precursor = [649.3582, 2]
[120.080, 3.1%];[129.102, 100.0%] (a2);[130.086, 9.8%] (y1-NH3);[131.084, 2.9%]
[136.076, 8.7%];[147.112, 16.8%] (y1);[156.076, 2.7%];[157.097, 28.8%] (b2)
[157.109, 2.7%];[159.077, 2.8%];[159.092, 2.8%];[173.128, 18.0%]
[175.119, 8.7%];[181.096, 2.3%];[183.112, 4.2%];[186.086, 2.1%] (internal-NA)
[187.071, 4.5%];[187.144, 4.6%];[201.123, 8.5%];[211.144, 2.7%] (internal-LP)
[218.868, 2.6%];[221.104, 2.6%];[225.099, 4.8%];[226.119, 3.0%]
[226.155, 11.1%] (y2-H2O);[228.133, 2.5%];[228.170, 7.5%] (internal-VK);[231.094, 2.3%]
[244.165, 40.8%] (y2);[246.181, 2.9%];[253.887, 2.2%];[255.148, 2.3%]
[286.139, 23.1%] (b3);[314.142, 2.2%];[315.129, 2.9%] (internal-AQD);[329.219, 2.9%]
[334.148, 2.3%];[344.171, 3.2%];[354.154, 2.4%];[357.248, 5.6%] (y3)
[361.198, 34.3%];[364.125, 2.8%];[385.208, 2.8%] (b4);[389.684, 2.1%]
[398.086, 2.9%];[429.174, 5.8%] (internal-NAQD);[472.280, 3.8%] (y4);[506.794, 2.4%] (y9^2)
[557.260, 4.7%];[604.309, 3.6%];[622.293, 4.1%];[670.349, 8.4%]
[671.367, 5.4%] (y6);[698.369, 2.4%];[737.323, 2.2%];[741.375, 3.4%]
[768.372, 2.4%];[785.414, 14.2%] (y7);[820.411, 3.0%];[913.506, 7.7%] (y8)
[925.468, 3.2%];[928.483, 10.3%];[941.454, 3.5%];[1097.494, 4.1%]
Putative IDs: {"GVEVKNAQDLPK": "very strong, 99%"}
Calculated monoisotopic mass: 1296.7038 Da | Precursor mass error: -1.5 ppm | Intensity explained: 58% | Observed mass: 1296.702 Da | Order not shown by the fragments: G1-V2, A7-Q8

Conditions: The sample: material: conidial surface peptides (trypsin shaving); medium: potato dextrose agar. Proteins were cut into peptides with trypsin. Measurements were performed with Q Exactive HF as the instrument.